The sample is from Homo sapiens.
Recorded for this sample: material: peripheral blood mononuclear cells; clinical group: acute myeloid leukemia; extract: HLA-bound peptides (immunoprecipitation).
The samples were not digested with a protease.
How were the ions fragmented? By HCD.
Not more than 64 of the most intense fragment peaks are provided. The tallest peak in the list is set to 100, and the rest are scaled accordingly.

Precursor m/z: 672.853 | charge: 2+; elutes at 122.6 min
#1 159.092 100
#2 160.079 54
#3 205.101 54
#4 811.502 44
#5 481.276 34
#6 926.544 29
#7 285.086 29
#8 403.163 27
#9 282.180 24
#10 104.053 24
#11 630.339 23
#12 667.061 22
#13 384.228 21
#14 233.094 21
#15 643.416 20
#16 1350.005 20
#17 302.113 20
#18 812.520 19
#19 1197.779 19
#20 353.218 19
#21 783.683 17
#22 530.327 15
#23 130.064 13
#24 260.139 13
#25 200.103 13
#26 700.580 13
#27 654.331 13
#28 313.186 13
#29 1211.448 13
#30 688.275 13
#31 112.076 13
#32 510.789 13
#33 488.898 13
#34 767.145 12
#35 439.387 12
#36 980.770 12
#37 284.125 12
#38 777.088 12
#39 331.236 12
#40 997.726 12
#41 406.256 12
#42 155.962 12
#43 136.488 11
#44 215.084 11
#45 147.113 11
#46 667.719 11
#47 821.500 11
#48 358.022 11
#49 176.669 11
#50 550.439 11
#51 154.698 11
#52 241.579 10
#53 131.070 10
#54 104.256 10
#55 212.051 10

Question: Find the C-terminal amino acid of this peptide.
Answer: That is lysine (K).

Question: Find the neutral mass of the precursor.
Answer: With 1.00728 as the proton mass, (m/z − 1.00728) × 2 = 1343.691 Da.

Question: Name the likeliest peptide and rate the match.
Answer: MTWDPALAQIAK (prob. 0.99)

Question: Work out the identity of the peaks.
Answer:
104.053,Imm-M
147.113,y1
159.092,Imm-W
205.101,a2
215.084,b2-H2O
233.094,b2
282.180,int. PAL
284.125,int. DPA
313.186,int. LAQ
331.236,y3
353.218,int. PALA
384.228,int. ALAQ
403.163,int. TWD
406.256,y8++
481.276,int. PALAQ
530.327,y5
643.416,y6
811.502,y8
926.544,y9